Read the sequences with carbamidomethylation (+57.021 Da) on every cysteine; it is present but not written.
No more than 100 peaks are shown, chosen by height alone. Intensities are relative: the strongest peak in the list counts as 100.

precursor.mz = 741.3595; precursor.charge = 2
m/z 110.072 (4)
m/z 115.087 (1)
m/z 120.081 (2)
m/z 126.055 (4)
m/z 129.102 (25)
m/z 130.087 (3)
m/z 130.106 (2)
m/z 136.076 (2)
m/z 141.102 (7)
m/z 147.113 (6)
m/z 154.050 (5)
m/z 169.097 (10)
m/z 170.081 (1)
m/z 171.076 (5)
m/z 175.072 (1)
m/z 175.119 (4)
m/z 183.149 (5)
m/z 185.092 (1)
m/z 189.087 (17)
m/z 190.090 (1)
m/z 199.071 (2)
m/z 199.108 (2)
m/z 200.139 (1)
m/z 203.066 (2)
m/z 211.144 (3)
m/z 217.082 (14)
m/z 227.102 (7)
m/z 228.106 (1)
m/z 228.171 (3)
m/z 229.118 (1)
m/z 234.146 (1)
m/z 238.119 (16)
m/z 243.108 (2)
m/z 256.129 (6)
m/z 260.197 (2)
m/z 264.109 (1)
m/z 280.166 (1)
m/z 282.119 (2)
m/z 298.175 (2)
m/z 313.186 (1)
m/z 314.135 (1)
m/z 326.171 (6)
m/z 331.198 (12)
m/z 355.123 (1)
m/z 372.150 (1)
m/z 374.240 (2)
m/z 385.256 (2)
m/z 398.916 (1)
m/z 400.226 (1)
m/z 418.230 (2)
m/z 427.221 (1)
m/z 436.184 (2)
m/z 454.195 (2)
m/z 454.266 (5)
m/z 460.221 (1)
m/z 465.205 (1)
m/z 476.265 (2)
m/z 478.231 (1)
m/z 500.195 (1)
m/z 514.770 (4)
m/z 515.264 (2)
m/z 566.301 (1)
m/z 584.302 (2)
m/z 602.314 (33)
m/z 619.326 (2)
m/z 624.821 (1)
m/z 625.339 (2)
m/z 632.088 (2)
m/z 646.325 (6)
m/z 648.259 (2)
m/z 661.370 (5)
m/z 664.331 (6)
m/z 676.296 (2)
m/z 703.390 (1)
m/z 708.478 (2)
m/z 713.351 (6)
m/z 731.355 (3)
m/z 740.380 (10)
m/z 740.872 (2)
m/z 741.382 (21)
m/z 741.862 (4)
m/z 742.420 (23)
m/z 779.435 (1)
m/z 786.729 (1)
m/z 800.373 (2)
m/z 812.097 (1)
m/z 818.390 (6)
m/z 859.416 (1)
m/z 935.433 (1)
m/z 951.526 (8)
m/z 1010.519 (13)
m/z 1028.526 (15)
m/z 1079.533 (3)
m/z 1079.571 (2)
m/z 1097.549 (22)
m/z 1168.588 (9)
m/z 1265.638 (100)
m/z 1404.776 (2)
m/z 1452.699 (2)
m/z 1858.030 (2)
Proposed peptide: SEPAS(-h2o)PISEPSSPSK
Reliability: probable, 90%
Formula: C63H100N16O25; Monoisotopic mass: 1480.7046 Da; From protein: Uncharacterized protein (LOC100827723, I1IQE0); Position in protein: 84-98; Species: Brachypodium distachyon; Observed mass: 1480.704 Da; Residues the ladder does not order: S1-E2, P6-I7, P10-S11
Annotated peaks:
ion	m/z
y13	1265.638
y6	602.314
y1-H2O	129.102
y11	1097.549
a2	189.087
internal PAS(-h2o)	238.119
y10	1028.526
b2	217.082
y10-H2O	1010.519
y3	331.198
internal PA	169.097
y12	1168.588
internal PA-CO	141.102
internal EP	227.102
b7-H2O	646.325
b7	664.331
y7-H2O	713.351
y8	818.390
y1	147.113
internal PI-CO	183.149
y10++	514.770
y7	731.355
y11-H2O	1079.533
internal PI	211.144
y1-NH3	130.087
b5-H2O	436.184
internal EP-CO	199.108
y8-H2O	800.373
y6-H2O	584.302
b2-H2O	199.071
y4	418.230
internal PIS	298.175
b5	454.195
y1-H2O 13C	130.106
y2	234.146
b3	314.135
internal S(-h2o)PI	280.166
internal PS	185.092
a2 13C	190.090
internal EP 13C	228.106
internal SS	175.072
internal PISE	427.221
y3-H2O	313.186

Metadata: The sample was taken from Brachypodium distachyon. Experimental condition: material: leaf; health: healthy; extract: co-immunoprecipitation eluate, in-gel trypsin digest. Enzymatic digestion was performed using trypsin. MS/MS acquired on Q Exactive HF. Fragment m/z values are singly charged equivalents where a charge could be assigned, and as recorded otherwise.